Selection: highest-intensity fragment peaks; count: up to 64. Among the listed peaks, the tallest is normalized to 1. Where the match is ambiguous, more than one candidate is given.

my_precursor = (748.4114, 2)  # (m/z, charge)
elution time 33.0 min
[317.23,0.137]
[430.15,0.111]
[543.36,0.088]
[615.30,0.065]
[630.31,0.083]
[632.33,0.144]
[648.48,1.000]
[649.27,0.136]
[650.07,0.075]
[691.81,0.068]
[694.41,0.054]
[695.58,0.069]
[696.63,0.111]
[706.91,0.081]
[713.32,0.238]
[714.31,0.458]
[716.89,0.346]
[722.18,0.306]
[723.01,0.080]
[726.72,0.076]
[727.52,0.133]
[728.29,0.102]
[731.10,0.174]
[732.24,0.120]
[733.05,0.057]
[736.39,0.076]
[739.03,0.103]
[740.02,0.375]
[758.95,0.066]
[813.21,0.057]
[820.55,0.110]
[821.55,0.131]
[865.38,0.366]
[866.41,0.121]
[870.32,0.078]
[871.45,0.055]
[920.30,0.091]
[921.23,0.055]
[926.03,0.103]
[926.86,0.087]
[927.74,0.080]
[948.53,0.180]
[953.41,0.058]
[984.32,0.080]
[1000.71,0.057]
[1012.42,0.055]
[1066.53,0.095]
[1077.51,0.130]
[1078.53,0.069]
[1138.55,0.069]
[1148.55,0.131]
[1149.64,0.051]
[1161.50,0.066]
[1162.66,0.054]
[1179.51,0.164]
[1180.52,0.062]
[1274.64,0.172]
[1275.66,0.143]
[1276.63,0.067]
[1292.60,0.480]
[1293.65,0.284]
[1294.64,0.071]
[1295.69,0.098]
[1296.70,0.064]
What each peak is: y3 +IGK = 317.23, y4 +L = 430.15, y5 +L = 543.36, y7 +NY = 820.55, y8 +Q = 948.53, y9 +E = 1077.51, y10 +A = 1148.55, y11 +F = 1295.69, y11^2 = 648.48, b8 = 953.41, b9 +L = 1066.53, b10 +L = 1179.51, b11 +I = 1292.60, b10-H2O = 1161.50, b11-H2O = 1274.64, y9 isotope = 1078.53, y10 isotope = 1149.64, b10-H2O isotope = 1162.66, b10 isotope = 1180.52, b11-H2O isotope = 1275.66, b11 isotope = 1293.65, y11 isotope = 1296.70
Likeliest peptide: TVFAEQNYLLIGK (99%)
PTMs: none
Molecular formula: C70H110N16O20
Calculated mass: 1494.8082 Da
Error: +0.0 ppm
Explained intensity: 42%
Bonds covered: 9 of 12
Order not fixed by the main ion series: T1-V2, N7-Y8, G12-K13

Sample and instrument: The specimen is from Eubacterium limosum. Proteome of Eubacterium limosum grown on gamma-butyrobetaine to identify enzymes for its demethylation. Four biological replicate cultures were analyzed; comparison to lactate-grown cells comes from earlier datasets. The sample was digested using trypsin. Spectra were acquired on Orbitrap Fusion. Low-resolution MS/MS; allow 0.5 m/z on fragment masses.